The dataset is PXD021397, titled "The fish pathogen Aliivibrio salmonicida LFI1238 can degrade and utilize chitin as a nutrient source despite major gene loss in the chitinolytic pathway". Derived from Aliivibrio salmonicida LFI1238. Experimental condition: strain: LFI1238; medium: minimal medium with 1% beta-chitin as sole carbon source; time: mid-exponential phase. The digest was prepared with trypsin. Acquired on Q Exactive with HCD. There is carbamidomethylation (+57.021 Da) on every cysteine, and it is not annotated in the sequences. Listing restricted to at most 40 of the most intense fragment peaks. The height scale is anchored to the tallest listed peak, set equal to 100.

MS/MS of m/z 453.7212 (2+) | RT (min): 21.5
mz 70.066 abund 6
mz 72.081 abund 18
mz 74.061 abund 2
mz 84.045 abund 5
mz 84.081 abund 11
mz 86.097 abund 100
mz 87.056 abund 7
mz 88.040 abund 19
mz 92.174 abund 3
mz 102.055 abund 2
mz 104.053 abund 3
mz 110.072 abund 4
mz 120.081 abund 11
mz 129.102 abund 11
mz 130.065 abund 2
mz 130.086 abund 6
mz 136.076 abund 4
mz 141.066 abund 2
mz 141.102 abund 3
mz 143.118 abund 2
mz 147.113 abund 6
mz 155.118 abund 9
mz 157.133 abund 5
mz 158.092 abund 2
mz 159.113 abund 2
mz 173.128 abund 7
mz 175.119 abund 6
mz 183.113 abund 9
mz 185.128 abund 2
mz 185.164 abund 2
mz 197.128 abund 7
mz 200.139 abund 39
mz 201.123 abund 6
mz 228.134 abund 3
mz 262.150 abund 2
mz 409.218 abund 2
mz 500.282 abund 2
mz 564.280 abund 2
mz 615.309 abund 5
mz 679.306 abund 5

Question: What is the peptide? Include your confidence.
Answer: NIDEM[Oxidation]LR [0.98]

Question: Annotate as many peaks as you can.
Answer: 84.045 [imm(E-H2O)], 86.097 [imm(L/I)], 87.056 [a1], 88.040 [imm(D)], 102.055 [imm(E)], 104.053 [imm(M)], 158.092 [y1-NH3], 175.119 [y1], 200.139 [a2], 228.134 [b2], 500.282 [y4-CH4SO], 564.280 [y4], 615.309 [y5-CH4SO], 679.306 [y5]

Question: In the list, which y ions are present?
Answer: y1, y4 and y5.

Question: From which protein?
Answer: Thioredoxin peroxidase (VSAL_I2441, B6EK71), residues 150 to 156.

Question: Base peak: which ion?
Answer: The peak at m/z 86.097 comes from imm(L/I), that is, the immonium ion of leucine or isoleucine.

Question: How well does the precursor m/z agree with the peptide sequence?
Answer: With a calculated m/z of 453.7211, the error comes to +0.2 ppm.